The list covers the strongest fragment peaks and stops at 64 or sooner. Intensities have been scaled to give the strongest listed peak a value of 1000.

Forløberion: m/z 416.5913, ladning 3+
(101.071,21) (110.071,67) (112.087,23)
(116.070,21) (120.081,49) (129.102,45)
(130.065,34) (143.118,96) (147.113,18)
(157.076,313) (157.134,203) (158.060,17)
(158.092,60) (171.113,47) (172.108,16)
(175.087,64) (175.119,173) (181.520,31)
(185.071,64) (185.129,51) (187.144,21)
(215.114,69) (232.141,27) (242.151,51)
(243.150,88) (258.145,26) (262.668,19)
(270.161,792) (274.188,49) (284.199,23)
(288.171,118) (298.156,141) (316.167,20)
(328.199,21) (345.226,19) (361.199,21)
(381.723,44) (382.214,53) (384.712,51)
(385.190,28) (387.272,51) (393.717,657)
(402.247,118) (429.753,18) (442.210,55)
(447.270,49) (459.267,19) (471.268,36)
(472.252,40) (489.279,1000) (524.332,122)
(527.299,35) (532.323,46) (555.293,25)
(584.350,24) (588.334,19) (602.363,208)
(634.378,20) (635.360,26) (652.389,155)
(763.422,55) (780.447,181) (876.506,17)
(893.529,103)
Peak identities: 157.13 (a2), 780.45 (y6), 175.12 (y1), 652.39 (y5), 524.33 (y4), 893.53 (y7), 110.07 (Imm-H), 158.09 (y1-NH3), 763.42 (y6-NH3), 382.21 (y6-NH3(2+)), 185.13 (b2), 242.15 (b3), 387.27 (y3), 447.27 (y7(2+)), 274.19 (y2), 532.32 (y9(2+)), 635.36 (y5-NH3), 112.09 (Imm-R-NH3), 284.20 (internal LGL), 101.07 (Imm-Q), 262.67 (y4(2+)), 876.51 (y7-NH3)
Best match: ALGLLQQHLVR (confidence 99%)
Modifications: none
Elemental formula: C56H98N18O14
Theoretical neutral mass: 1246.7510 Da
Matched intensity: 26%
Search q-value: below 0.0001
Observed mass: 1246.752 Da

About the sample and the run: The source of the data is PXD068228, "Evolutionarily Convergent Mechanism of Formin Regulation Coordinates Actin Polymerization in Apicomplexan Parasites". Sample species: Toxoplasma gondii ME49. Protease for the digest: trypsin. Source instrument: Orbitrap Eclipse.